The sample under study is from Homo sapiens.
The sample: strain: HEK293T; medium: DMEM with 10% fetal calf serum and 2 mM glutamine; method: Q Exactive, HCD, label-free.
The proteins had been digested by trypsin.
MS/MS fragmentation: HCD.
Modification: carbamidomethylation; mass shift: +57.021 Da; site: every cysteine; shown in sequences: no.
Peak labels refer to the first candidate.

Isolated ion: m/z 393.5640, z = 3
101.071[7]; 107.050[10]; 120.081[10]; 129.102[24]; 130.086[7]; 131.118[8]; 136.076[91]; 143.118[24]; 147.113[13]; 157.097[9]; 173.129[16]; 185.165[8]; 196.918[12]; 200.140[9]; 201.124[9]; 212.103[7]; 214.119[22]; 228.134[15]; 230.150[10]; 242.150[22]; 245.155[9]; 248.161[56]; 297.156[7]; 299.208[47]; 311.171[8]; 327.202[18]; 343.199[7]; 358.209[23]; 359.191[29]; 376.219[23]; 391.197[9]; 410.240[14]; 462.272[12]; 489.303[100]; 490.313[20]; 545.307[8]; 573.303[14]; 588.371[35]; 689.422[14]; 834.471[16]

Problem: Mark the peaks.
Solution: imm(Q) (101.071) | a2 (129.102) | y1-NH3 (130.086) | imm(Y) (136.076) | y1 (147.113) | b2 (157.097) | internal TV-CO (173.129) | internal TV (201.124) | b3 (214.119) | internal GGI (228.134) | y2-H2O (230.150) | internal LQ (242.150) | y4++ (245.155) | y2 (248.161) | a4 (299.208) | b4 (327.202) | internal LQT (343.199) | y3-H2O (358.209) | y3-NH3 (359.191) | y3 (376.219) | internal GGIY (391.197) | y4 (489.303) | b6-H2O (573.303) | y5 (588.371) | y6 (689.422) | y7-H2O (834.471)

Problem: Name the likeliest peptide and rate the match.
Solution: VGGIYTVLQTK
Confidence in the match: 90%
Next best: VGGIYTVIQTK 10%

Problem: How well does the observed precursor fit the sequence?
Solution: Computed m/z 393.5642, giving -0.4 ppm error.